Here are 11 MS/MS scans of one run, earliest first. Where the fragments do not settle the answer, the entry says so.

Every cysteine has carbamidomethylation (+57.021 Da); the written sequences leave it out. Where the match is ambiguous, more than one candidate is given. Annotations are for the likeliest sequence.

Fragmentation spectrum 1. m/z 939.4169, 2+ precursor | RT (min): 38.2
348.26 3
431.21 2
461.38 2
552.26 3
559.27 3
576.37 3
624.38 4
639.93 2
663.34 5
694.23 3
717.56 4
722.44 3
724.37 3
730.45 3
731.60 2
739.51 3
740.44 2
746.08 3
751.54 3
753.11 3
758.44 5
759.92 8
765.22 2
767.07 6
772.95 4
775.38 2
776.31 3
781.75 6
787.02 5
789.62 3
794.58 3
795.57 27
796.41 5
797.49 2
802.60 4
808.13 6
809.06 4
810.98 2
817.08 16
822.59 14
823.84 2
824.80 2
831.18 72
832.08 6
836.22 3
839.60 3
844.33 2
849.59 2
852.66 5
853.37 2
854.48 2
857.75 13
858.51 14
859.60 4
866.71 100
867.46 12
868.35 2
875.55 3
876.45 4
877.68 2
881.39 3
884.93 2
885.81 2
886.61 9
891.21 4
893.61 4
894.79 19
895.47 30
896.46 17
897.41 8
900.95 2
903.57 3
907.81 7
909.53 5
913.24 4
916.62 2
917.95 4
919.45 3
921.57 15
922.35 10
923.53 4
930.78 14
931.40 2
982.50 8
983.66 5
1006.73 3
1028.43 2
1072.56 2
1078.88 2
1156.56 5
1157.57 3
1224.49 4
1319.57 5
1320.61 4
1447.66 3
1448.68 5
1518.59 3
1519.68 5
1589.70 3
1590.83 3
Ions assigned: 431.21 y6; 461.38 b4-H2O; 559.27 y7; 722.44 y8; 759.92 b12++ or y14-H2O++; 795.57 b13++; 817.08 y15-H2O++; 831.18 b14++; 866.71 b15++; 867.46 y9-H2O; 894.79 b16++; 930.78 p-H2O++; 982.50 y10; 983.66 y10 isotope; 1156.56 b9; 1157.57 b9 isotope; 1319.57 b10; 1320.61 b10 isotope; 1447.66 b11; 1519.68 y14-NH3; 1589.70 b13; 1590.83 b13 isotope
First choice: VQNHCQEPYYQAAAAGA, 0.99
Molecular formula: C80H116N24O27S
Error: +1.6 ppm
Share of listed intensity explained: 47%
Backbone bonds with an ion: 8 of 16
Order taken from the database: V1-E7, P8-Y9

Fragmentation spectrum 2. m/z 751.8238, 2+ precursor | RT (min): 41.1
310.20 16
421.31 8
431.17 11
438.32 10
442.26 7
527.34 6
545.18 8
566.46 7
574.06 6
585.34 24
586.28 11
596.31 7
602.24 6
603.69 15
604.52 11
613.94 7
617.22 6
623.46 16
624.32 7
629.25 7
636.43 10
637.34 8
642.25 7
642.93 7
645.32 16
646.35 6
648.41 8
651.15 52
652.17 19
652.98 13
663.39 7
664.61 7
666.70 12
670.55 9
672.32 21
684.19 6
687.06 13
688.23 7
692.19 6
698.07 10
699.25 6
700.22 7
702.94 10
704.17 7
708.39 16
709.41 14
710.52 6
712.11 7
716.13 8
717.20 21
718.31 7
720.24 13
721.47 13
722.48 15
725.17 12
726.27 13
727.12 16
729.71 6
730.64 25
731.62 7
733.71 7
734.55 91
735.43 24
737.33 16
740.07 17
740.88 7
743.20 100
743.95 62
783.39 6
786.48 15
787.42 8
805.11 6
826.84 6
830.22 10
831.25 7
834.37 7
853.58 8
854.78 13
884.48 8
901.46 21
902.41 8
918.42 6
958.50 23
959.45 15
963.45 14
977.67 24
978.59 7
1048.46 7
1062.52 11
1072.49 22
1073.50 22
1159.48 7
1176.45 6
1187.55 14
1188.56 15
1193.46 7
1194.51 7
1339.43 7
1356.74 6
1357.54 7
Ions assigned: 310.20 y2; 421.31 y3-NH3; 431.17 b4; 438.32 y3; 527.34 b5-H2O; 545.18 b5; 585.34 y4; 586.28 y4 isotope; 602.24 b6; 651.15 y11++; 672.32 y5; 700.22 b7-NH3; 708.39 y12++; 717.20 b7; 718.31 b7 isotope; 743.20 p-H2O++; 786.48 y6; 787.42 y6 isotope; 901.46 y7; 902.41 y7 isotope; 918.42 b9; 958.50 y8; 959.45 y8 isotope; 1048.46 b10-NH3; 1072.49 y9; 1176.45 b11-NH3; 1187.55 y10; 1193.46 b11; 1194.51 b11 isotope
First choice: SDLDNGN(deam)NSFQYK, 0.80 / SDLDNGNN(deam)SFQYK, 0.15
The doubt is over which residue is modified.

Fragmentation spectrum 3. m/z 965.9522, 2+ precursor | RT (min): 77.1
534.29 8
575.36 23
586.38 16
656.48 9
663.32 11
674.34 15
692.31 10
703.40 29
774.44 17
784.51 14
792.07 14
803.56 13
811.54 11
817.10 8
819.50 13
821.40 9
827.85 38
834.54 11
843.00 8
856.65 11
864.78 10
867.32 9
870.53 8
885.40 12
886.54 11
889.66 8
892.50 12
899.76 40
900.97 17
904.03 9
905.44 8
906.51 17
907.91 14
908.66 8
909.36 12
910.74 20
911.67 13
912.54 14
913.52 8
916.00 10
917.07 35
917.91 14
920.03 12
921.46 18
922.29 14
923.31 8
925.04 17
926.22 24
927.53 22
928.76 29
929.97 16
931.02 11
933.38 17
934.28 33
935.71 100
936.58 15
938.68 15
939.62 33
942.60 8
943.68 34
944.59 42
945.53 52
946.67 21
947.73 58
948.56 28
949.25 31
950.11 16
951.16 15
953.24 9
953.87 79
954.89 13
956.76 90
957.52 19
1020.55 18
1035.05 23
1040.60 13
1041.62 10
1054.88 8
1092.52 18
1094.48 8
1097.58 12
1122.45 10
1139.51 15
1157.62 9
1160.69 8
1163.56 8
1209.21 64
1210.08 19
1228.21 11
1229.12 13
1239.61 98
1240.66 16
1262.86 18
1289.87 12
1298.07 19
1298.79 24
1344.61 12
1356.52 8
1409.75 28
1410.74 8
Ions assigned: 575.36 y5; 674.34 b7-H2O; 692.31 b7; 703.40 y7; 774.44 y8; 821.40 b8-H2O; 827.85 y17++; 870.53 y9-H2O; 892.50 y18++; 927.53 y10-H2O; 945.53 y10; 946.67 y10 isotope; 956.76 p-H2O++; 1092.52 y11; 1139.51 b11-H2O; 1157.62 b11; 1239.61 y12; 1240.66 y12 isotope; 1356.52 b14; 1409.75 y14; 1410.74 y14 isotope
First choice: FESSAGIFM(ox)GNAGATGLER, 0.99
Molecular formula: C82H127N23O29S
Error: +0.4 ppm
Share of listed intensity explained: 27%
Backbone bonds with an ion: 9 of 18
Order taken from the database: S3-A5, G6-I7, G10-N11, G13-A14, T15-R19

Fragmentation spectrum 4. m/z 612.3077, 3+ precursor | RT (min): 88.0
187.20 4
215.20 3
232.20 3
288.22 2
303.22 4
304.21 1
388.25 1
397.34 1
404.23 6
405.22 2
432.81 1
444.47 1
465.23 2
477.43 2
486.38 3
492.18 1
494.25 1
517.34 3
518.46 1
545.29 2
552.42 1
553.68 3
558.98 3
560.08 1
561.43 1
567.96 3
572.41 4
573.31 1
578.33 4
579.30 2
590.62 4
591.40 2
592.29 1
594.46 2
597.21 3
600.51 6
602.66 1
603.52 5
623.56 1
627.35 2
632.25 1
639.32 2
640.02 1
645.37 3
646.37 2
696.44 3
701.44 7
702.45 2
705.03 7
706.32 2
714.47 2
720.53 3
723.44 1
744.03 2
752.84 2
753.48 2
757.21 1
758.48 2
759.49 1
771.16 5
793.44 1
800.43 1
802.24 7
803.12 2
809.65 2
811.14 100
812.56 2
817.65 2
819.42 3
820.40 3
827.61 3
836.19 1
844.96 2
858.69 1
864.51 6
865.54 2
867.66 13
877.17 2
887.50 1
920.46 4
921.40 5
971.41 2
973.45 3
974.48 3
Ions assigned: nothing assigned
First choice: no peptide assigned

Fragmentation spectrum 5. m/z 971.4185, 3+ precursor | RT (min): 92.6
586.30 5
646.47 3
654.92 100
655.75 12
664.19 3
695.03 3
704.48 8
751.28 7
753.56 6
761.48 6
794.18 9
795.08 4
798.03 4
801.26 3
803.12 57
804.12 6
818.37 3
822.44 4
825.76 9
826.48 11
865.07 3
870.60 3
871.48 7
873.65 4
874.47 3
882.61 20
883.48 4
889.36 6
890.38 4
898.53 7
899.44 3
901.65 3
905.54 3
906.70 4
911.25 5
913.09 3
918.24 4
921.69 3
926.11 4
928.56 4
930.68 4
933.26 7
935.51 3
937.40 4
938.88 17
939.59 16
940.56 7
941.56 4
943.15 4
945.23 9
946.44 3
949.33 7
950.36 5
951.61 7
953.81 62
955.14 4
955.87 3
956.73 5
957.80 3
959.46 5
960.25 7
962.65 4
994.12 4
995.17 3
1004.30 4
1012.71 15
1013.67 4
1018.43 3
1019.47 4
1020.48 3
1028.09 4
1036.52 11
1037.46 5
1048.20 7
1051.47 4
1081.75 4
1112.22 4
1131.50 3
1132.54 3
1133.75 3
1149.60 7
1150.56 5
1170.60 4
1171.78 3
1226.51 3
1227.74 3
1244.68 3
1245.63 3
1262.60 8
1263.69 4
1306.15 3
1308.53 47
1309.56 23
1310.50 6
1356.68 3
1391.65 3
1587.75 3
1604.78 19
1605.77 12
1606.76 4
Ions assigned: 654.92 y11++; 751.28 y6; 794.18 b15-H2O++; 803.12 b15++; 818.37 b8; 822.44 y7; 825.76 y14++; 882.61 y15++; 889.36 b9; 937.40 y8; 938.88 y16++; 1012.71 y17++; 1018.43 b10-H2O; 1019.47 b10-NH3; 1020.48 b10-NH3 isotope; 1036.52 b10; 1037.46 b10 isotope; 1051.47 y9; 1131.50 b11-H2O; 1132.54 b11-NH3; 1149.60 b11; 1150.56 b11 isotope; 1245.63 b12-NH3; 1262.60 b12; 1263.69 b12 isotope; 1308.53 y11; 1309.56 y11 isotope; 1391.65 b13; 1604.78 b15; 1605.77 b15 isotope
First choice: N(deam)TSGSNQQAFLLENVPCNN(deam)ASCEEAR, 0.35 / NTSGSN(deam)QQAFLLENVPCNN(deam)ASCEEAR, 0.25 / N(deam)TSGSNQQAFLLENVPCN(deam)NASCEEAR, 0.10 / NTSGSNQ(deam)QAFLLENVPCNN(deam)ASCEEAR, 0.10 / another sequence or form, 0.20
The doubt is over which residue is modified.

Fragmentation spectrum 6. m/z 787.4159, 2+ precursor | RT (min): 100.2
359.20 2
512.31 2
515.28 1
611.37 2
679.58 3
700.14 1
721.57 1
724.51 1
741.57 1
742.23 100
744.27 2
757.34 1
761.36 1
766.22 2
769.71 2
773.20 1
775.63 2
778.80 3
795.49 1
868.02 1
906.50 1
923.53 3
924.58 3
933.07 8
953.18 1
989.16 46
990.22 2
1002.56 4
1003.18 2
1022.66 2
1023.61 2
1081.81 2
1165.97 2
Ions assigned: 512.31 y4; 611.37 y5; 679.58 y12++; 923.53 y8; 1022.66 y9
First choice: TN(deam)STFVQALVEHVK, 0.55 / TNSTFVQ(deam)ALVEHVK, 0.35 / another sequence or form, 0.10
The doubt is over which residue is modified.

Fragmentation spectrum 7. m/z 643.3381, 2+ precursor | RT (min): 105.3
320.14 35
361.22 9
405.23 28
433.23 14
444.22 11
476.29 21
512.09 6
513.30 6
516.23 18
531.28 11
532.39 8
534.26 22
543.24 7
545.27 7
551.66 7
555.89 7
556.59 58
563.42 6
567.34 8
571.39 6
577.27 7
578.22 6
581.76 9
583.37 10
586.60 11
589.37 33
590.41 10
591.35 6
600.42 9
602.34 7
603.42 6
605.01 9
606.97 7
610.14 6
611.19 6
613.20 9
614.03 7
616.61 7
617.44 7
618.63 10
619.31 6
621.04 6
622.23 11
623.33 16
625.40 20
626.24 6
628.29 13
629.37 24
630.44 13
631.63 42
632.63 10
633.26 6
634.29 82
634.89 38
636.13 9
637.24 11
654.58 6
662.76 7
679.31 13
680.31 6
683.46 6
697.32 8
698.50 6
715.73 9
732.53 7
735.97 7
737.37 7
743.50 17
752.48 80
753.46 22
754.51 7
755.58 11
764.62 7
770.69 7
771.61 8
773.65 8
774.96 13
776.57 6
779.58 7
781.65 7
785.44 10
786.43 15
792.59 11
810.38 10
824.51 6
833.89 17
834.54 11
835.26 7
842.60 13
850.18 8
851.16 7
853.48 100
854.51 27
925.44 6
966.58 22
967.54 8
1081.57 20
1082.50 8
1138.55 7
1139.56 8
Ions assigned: 320.14 b3; 361.22 y3; 405.23 a4; 433.23 b4; 476.29 y4; 516.23 b5-H2O; 534.26 b5; 571.39 y5-H2O; 589.37 y5; 590.41 y5 isotope; 634.29 p-H2O++; 679.31 b6-H2O; 697.32 b6; 752.48 y6; 753.46 y6 isotope; 810.38 b7; 853.48 y7; 854.51 y7 isotope; 925.44 b8; 966.58 y8; 967.54 y8 isotope; 1081.57 y9; 1082.50 y9 isotope; 1138.55 y10; 1139.56 b10
First choice: FGN(deam)LTYLN(deam)LTK, 0.98
Molecular formula: C60H92N12O19
Error: +1.1 ppm
Share of listed intensity explained: 44%
Backbone bonds with an ion: 9 of 10
Order taken from the database: L9-T10

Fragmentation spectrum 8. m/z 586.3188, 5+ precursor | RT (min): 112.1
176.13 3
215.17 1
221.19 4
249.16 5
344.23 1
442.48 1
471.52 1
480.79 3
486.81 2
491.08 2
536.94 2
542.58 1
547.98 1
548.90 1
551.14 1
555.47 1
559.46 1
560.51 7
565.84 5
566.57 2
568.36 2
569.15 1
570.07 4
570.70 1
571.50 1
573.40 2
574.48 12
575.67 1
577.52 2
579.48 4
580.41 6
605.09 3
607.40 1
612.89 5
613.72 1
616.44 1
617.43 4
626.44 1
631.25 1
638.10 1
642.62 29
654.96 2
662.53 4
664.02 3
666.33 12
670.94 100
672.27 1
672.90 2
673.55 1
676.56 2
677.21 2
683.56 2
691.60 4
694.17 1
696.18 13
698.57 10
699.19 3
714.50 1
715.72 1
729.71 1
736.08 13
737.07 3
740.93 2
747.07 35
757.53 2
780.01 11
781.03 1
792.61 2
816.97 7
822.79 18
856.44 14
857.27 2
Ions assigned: 221.19 a2; 249.16 b2; 574.48 b5-NH3; 575.67 b5-NH3 isotope; 670.94 y17-H2O+++; 736.08 y12++; 747.07 y19+++; 780.01 y20+++; 822.79 y21+++; 856.44 y22+++
First choice: FTITQVPIHGHLLFNN(deam)TRPVM(ox)VFTK, 0.50 / FTITQVPIHGHLLFN(deam)NTRPVM(ox)VFTK, 0.40
The doubt is over which residue is modified.

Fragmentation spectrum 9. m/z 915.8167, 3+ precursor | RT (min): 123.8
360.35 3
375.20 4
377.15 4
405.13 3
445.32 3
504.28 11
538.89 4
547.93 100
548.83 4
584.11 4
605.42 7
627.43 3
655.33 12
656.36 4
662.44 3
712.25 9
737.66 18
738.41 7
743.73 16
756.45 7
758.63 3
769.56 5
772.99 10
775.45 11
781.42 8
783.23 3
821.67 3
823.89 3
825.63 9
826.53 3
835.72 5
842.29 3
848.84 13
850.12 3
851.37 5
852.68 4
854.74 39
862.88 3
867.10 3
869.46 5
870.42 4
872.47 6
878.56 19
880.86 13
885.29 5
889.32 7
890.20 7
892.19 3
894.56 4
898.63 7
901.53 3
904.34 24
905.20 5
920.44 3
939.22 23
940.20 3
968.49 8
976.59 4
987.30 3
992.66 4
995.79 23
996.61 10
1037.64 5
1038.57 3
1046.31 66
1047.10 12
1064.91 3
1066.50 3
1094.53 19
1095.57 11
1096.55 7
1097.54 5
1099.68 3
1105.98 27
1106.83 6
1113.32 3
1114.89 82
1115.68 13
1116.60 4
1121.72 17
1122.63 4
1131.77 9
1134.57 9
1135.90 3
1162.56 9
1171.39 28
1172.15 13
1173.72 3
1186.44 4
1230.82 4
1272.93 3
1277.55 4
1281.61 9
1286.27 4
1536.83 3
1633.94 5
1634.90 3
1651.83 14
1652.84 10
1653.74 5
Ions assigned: 375.20 y3; 405.13 b4; 504.28 y4; 547.93 y9++; 655.33 b6; 656.36 b6 isotope; 712.25 y12++ or b13++; 738.41 b7-H2O; 743.73 y19+++; 756.45 b7; 775.45 y6; 825.63 y14++; 854.74 y22+++ or b16++; 869.46 b8; 880.86 y15-NH3++ or y15-H2O++; 889.32 y15++; 939.22 y16++; 968.49 b9; 995.79 y17++; 1046.31 y18++; 1094.53 y9; 1095.57 y9 isotope; 1114.89 y19++; 1121.72 b20++; 1162.56 y20-NH3++ or y20-H2O++; 1171.39 y20++; 1281.61 y22++; 1286.27 b23++; 1536.83 b14; 1651.83 b15; 1652.84 b15 isotope
First choice: LAGYLHTLVQNLVNN(deam)GYVRDETVR, 0.98
Molecular formula: C121H193N35O38
Error: +1.3 ppm
Share of listed intensity explained: 59%
Backbone bonds with an ion: 14 of 23
Order taken from the database: L1-A2, G3-Y4, N11-N14, G16-V18, R19-D20, T22-V23

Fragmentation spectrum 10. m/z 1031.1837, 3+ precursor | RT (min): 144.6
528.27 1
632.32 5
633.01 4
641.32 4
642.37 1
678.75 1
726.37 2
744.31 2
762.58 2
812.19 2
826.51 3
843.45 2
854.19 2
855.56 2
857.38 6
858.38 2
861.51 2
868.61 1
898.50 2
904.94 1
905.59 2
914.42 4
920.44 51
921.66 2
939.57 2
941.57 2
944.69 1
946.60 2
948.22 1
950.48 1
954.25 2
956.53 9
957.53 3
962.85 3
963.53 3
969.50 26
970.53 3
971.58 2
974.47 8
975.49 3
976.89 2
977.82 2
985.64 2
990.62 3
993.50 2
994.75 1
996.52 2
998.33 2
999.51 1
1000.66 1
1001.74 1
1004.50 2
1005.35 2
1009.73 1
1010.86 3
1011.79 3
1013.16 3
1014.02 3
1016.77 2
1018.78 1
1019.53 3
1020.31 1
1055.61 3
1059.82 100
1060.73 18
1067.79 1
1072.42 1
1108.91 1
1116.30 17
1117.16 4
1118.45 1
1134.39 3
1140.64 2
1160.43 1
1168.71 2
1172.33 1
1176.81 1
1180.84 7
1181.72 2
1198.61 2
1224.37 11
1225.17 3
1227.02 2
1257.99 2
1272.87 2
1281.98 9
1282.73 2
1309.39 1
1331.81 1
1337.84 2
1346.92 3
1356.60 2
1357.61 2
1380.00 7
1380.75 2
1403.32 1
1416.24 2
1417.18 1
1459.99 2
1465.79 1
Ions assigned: 632.32 y12++; 855.56 y16++; 920.44 y26+++; 956.53 b9-H2O; 957.53 b9-H2O isotope; 969.50 y27+++; 974.47 b9; 975.49 b9 isotope; 1059.82 y20++; 1116.30 y21++; 1180.84 y22++; 1224.37 y23++; 1281.98 y24++
First choice: VSFPVDSELPPN(deam)VSVFIPPRDSFSGSGTR, 0.40 / another sequence or form, 0.60

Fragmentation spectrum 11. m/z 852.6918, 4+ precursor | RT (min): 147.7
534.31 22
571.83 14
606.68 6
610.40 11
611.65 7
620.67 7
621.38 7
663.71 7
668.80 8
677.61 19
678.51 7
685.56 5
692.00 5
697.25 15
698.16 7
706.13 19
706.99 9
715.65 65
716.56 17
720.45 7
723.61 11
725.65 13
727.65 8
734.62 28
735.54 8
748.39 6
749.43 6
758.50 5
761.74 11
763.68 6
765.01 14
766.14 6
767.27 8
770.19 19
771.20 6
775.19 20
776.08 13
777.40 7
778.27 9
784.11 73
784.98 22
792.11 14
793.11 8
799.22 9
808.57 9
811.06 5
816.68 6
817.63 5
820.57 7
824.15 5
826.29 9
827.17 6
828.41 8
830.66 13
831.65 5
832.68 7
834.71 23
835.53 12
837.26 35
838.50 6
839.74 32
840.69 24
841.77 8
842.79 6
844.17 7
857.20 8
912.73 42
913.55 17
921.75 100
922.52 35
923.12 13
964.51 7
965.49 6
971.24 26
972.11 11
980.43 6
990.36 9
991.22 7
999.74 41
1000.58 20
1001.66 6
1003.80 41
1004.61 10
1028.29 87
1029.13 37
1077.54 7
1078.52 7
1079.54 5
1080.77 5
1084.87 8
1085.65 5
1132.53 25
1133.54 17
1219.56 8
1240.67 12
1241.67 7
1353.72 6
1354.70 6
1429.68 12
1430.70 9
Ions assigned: 571.83 y16+++; 610.40 y11++; 677.61 b12++; 706.13 b13++; 715.65 y13++; 723.61 y21+++; 734.62 b14++; 748.39 y6; 765.01 y14++; 784.11 b15++; 808.57 y15++; 839.74 b16-H2O++; 857.20 y16++; 921.75 y17++; 971.24 y18++; 999.74 y19++; 1028.29 y20++; 1077.54 b10; 1084.87 y21++; 1132.53 y10; 1133.54 y10 isotope; 1219.56 y11; 1240.67 b11; 1241.67 b11 isotope; 1353.72 b12; 1354.70 b12 isotope; 1429.68 y13; 1430.70 y13 isotope
First choice: SQGLNLHTLLYLGGVEPSVPLSPATN(deam)MSAHFR, 0.85 / another sequence or form, 0.15
Molecular formula: C152H239N41O46S
Error: +1.1 ppm
Share of listed intensity explained: 45%
Backbone bonds with an ion: 13 of 31
Order taken from the database: S1-L10, P20-L21, P23-N26, M27-R32

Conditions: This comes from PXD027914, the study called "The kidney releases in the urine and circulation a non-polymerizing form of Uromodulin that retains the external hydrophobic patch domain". This sample is of Homo sapiens origin. Sample conditions: method: Orbitrap Fusion Lumos, trypsin digest, CID. enzyme=trypsin. Frag. method: CID. Fragment tolerance: 0.5 m/z.